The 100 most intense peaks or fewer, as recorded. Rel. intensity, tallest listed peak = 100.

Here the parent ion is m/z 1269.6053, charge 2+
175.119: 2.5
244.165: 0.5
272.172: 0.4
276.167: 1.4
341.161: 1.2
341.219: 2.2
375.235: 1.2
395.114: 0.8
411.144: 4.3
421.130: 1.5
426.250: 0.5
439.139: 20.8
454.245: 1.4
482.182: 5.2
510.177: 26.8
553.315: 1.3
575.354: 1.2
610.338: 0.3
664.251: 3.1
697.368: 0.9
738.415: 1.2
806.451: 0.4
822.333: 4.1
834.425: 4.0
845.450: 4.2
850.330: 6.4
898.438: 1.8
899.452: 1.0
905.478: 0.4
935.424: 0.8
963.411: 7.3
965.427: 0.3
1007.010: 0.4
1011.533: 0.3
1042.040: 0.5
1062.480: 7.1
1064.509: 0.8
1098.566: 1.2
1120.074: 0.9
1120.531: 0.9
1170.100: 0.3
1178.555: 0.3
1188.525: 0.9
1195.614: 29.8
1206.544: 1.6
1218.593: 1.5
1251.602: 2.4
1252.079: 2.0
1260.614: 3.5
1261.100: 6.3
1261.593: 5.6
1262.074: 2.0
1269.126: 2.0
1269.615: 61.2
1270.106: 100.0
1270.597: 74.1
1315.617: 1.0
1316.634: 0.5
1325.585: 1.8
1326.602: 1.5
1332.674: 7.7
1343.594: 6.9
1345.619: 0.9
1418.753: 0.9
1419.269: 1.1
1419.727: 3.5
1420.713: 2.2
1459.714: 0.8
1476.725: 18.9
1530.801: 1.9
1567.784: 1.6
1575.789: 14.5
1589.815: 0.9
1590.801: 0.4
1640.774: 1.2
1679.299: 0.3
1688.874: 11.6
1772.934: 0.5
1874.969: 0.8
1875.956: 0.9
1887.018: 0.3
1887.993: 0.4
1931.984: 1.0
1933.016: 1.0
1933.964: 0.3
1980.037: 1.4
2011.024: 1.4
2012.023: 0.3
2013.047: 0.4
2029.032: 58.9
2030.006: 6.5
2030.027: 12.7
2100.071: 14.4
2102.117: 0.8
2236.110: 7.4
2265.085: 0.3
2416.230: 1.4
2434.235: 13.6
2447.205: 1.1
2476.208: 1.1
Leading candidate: C[Pyro-carbamidomethyl]GTHAPGWIVGSHPSLC[Carbamidomethyl]YSLVTR
P(correct): 70%
Alternative assignments: n/a
Neutral mass: 2537.196 Da
Identified fragments: 175.119 (y1), 276.167 (y2), 375.235 (y3), 575.354 (y5), 738.415 (y6), 898.438 (y7), 1011.533 (y8), 1098.566 (y9), 1195.614 (y10), 1332.674 (y11), 1476.725 (y13), 1575.789 (y14), 1688.874 (y15), 1874.969 (y16), 1931.984 (y17), 2029.032 (y18), 2100.071 (y19), 439.139 (b4), 510.177 (b5), 664.251 (b7), 850.330 (b8), 963.411 (b9), 1062.480 (b10), 1206.544 (b12), 1343.594 (b13), 1640.774 (b16), 1459.714 (y13-17), 2011.024 (y18-18), 421.130 (b4-18), 1188.525 (b12-18), 1325.585 (b13-18), 411.144 (a4), 482.182 (a5), 822.333 (a8), 935.424 (a9), 1261.100 (precursor-17^2), 341.161 (internal PGW), 454.245 (internal PGWI), 553.315 (internal PGWIV), 610.338 (internal PGWIVG), 1261.593 (precursor-17^2 iso1), 1875.956 (y16 iso1), 2012.023 (y18-18 iso1), 2030.027 (y18 iso1)

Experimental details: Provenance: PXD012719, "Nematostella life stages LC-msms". Organism(s): Nematostella vectensis. Peptides were produced with trypsin as the protease. Note that the instrument was Q Exactive. Multiply charged fragments may be listed at their singly charged m/z, since the data were charge-deconvoluted.